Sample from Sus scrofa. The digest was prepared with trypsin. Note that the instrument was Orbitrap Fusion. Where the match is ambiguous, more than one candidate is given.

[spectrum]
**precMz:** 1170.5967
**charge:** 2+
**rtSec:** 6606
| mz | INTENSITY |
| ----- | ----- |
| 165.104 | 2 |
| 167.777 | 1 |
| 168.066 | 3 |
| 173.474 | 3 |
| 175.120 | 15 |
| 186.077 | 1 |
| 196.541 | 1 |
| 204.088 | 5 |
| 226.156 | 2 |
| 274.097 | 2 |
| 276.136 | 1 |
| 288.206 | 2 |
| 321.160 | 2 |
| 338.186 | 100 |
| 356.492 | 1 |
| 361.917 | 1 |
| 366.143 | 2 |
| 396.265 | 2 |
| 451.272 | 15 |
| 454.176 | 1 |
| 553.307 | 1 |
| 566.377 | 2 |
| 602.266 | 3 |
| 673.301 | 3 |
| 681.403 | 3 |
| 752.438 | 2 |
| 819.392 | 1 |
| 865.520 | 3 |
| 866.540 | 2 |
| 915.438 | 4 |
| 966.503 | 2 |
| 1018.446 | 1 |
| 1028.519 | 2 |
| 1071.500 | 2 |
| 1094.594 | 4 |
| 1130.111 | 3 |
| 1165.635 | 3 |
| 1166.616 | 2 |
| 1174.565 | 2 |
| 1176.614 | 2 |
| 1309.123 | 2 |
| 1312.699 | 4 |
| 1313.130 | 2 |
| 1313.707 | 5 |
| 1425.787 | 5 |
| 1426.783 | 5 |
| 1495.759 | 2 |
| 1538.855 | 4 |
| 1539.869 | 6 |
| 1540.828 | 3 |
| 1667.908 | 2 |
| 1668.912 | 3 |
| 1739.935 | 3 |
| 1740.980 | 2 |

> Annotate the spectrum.
y1 at 175.12 | y2 at 338.19 | y3 at 451.27 | y4 at 602.27 | y5 at 673.30 | y7 at 915.44 | y8 at 1028.52 | b2 at 226.16 | b4 at 396.27 | b6 at 566.38 | b7 at 681.40 | b8 at 752.44 | b9 at 865.52 | b11 at 1094.59 | b12 at 1165.64 | b13 at 1312.70 | b14 at 1425.79 | b15 at 1538.86 | b16 at 1667.91 | y2-NH3 at 321.16 | int PGIGLD at 553.31 | b13 13C at 1313.71 | b14 13C at 1426.78 | b15 13C at 1539.87 | b16 13C at 1668.91

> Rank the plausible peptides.
KPGIGLDAINDAFLLEAC(triox)IYR
Est. probability: 90%

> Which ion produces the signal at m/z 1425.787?
m/z 1425.787: b14, the first 14 residues (KPGIGLDAINDAFL), charge 1+.

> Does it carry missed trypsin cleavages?
It has none.

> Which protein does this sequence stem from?
Farnesyl pyrophosphate synthase (A0A481DNJ7), residues 189 to 209; the same sequence is also encoded elsewhere (other genes: 3).

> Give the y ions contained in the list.
y1, y2, y3, y4, y5, y7 and y8.